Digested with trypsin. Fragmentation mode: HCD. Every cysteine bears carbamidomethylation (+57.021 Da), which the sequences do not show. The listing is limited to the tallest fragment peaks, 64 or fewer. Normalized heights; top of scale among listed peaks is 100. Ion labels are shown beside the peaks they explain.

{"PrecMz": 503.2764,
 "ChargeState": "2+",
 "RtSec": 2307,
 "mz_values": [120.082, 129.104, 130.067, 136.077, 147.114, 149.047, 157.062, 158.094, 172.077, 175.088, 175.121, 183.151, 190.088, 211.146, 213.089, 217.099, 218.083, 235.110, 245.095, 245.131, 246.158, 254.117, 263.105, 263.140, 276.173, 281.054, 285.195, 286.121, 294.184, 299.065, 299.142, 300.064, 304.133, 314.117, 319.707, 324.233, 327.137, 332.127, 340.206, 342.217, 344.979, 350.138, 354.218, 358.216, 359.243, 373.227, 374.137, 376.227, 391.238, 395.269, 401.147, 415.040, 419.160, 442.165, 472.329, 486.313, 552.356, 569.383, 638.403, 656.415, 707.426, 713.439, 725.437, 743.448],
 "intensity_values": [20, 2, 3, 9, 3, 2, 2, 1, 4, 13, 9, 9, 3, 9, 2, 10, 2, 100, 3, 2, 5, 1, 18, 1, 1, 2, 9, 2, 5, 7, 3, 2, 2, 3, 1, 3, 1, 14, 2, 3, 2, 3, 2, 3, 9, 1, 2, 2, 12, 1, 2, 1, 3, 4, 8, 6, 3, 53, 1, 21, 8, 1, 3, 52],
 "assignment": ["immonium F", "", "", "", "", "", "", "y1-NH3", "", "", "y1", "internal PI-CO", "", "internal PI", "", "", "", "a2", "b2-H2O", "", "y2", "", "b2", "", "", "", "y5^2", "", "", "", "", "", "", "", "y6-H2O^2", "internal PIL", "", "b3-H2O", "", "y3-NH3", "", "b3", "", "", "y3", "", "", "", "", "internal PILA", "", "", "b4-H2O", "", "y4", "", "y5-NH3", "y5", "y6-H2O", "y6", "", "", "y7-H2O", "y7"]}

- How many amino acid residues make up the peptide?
  9 residues long.

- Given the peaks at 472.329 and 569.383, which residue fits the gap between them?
  Here the gap is 97.054, a match for proline (P) with its residue mass of 97.053.

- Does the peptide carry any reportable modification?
  Yes. On the peptide: deamidation on N1.

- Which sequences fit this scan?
  N[Deamidated]FSSPILAR
ID confidence: firm

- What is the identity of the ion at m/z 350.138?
  m/z 350.138, ion b3, the first 3 residues (NFS), charge 1+.

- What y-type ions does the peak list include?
  y1, y2, y3, y4, y5, y6 and y7.